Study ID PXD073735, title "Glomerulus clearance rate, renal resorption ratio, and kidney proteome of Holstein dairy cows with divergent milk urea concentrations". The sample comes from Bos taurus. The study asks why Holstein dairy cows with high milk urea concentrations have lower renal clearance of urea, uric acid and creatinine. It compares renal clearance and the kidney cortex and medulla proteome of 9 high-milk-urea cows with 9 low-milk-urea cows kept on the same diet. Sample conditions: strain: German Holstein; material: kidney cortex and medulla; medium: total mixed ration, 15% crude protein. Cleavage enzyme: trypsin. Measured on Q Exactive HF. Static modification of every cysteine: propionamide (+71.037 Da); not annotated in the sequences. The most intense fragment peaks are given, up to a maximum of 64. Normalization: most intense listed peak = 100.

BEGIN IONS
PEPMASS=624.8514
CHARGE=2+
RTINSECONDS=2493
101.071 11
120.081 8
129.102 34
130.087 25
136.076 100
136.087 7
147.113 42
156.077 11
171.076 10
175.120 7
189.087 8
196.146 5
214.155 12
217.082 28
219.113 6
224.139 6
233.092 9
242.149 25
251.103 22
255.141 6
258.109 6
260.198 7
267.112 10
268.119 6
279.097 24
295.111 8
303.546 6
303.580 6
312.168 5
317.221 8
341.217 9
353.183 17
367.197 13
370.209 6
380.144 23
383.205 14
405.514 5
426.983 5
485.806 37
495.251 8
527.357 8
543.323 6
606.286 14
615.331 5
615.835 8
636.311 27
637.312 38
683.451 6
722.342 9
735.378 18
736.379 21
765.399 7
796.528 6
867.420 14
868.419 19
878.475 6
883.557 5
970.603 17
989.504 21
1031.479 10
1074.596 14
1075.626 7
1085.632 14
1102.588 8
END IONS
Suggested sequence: YDSSLRPLGIK, 0.99
PTMs: none
Formula: C56H93N15O17
Theoretical neutral mass: 1247.6874 Da
Intensity explained: 47%
Bond coverage: 9 of 10
Neutral mass: 1247.688 Da
What each peak is: 136.076: imm. Y, 147.113: y1, 485.806: y9²⁺, 129.102: y1-H2O, 130.087: y1-NH3, 279.097: b2, 251.103: a2, 989.504: b9, 970.603: y9, 1074.596: a10, 1085.632: y10, 722.342: b6, 615.835: parent-H2O²⁺, 1102.588: b10, 317.221: y3, 527.357: y5, 495.251: b9²⁺, 260.198: y2, 796.528: y7, 683.451: y6, 543.323: y10²⁺, 883.557: y8